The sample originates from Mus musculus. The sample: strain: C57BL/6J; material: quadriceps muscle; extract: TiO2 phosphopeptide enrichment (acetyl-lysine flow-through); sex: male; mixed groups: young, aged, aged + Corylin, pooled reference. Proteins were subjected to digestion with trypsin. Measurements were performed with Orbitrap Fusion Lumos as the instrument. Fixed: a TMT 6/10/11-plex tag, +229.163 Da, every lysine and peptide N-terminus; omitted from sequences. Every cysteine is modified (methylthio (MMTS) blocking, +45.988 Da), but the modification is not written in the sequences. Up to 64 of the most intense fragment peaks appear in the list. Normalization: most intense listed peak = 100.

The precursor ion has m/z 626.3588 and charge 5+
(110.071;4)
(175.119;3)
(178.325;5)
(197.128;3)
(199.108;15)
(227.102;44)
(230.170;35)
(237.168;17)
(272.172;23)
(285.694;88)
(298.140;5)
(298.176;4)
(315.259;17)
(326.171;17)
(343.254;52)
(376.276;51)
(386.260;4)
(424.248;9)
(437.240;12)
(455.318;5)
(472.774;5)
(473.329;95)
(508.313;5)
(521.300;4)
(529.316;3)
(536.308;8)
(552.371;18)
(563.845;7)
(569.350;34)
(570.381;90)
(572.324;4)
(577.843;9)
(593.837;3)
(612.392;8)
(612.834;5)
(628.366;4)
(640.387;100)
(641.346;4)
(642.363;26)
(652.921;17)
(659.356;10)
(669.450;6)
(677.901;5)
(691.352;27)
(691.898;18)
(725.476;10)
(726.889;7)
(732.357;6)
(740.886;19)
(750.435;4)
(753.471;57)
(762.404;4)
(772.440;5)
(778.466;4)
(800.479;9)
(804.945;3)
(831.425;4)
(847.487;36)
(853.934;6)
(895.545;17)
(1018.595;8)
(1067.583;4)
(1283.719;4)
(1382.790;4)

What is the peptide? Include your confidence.
IPEAIPPKPES[Phospho]PPLEVPEVPPK
Estimated confidence: 0.99
Also possible: -

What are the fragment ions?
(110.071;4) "?"
(175.119;3) "?"
(178.325;5) "?"
(197.128;3) "int(VP)"
(199.108;15) "int(PE-CO)"
(227.102;44) "int(PE)"
(230.170;35) "tag ion"
(237.168;17) "y_2²⁺"
(272.172;23) "?"
(285.694;88) "y_3²⁺"
(298.140;5) "int(PEA)"
(298.176;4) "?"
(315.259;17) "a_1"
(326.171;17) "int(EVP)"
(343.254;52) "b_1"
(376.276;51) "y_1"
(386.260;4) "?"
(424.248;9) "?"
(437.240;12) "int(PPLE)"
(455.318;5) "y_2-H2O"
(472.774;5) "?"
(473.329;95) "y_2"
(508.313;5) "?"
(521.300;4) "?"
(529.316;3) "?"
(536.308;8) "int(PPLEV)"
(552.371;18) "y_3-H2O"
(563.845;7) "?"
(569.350;34) "b_3"
(570.381;90) "y_3"
(572.324;4) "?"
(577.843;9) "?"
(593.837;3) "?"
(612.392;8) "a_4"
(612.834;5) "?"
(628.366;4) "?"
(640.387;100) "b_4"
(641.346;4) "?"
(642.363;26) "?"
(652.921;17) "b_8²⁺"
(659.356;10) "?"
(669.450;6) "y_4"
(677.901;5) "?"
(691.352;27) "?"
(691.898;18) "?"
(725.476;10) "a_5"
(726.889;7) "?"
(732.357;6) "?"
(740.886;19) "?"
(750.435;4) "y_12-H3PO4²⁺"
(753.471;57) "b_5"
(762.404;4) "?"
(772.440;5) "?"
(778.466;4) "int(PPKPE)"
(800.479;9) "b_11-H3PO4²⁺"
(804.945;3) "?"
(831.425;4) "?"
(847.487;36) "?"
(853.934;6) "?"
(895.545;17) "y_6"
(1018.595;8) "b_15-H3PO4²⁺"
(1067.583;4) "b_15²⁺"
(1283.719;4) "?"
(1382.790;4) "?"

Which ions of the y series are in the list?
y1, y2, y3, y4 and y6.

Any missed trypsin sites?
Count: 0.